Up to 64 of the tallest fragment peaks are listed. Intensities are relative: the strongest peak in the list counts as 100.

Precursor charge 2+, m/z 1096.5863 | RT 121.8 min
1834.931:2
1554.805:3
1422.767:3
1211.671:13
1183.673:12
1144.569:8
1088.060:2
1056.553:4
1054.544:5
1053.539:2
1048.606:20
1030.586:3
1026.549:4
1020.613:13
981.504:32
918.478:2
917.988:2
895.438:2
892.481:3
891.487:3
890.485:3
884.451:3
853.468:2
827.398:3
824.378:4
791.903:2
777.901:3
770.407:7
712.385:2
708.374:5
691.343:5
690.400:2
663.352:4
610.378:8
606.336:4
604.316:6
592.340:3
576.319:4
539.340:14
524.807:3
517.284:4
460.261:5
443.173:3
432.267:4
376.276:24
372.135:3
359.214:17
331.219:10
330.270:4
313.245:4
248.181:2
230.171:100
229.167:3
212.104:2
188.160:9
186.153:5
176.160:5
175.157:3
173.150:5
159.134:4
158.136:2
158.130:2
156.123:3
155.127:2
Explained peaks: 376.276 is y1, 539.340 is y2, 610.378 is y3, 770.407 is y4, 884.451 is y5, 981.504 is y6, 1144.569 is y7, 359.214 is b1, 460.261 is b2, 517.284 is b3, 604.316 is b4, 691.343 is b5, 1048.606 is b6, 524.807 is b6++, 1211.671 is b7, 606.336 is b7++, 1422.767 is b9, 791.903 is b10++, 1030.586 is b6-H2O, 331.219 is a1, 432.267 is a2, 576.319 is a4, 663.352 is a5, 1020.613 is a6, 1183.673 is a7, 212.104 is internal PN, 372.135 is internal PNC[+57.0215], 443.173 is internal PNC[+57.0215]A, 230.171 is whole tag
Possible identities:
1) [+229.1629]-ETGSSK[+229.1629]YPNC[+57.0215]AYK[+229.1629] (99%)
PTMs: a TMT 6/10/11-plex tag on the N-terminus, a TMT 6/10/11-plex tag on K6, carbamidomethylation on C10 and a TMT 6/10/11-plex tag on K13 | Chemical formula: C88[13C]12H157N20[15N]3O29S | Calculated mass: 2191.1552 Da | Precursor mass error: +1.3 ppm | Organism: Bos taurus

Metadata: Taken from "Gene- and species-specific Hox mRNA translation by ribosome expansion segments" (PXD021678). Organism of origin: Mus musculus. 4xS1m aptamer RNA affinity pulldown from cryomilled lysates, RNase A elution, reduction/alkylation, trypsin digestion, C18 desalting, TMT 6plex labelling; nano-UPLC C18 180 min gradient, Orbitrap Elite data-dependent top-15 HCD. Conditions of this sample: strain: C3H/10T1/2; material: cell lysate; extract: 4xS1m aptamer RNA pulldown, RNase A eluate. Digestion protease: trypsin. The instrument in this experiment was LTQ Orbitrap Elite; ions were fragmented by HCD.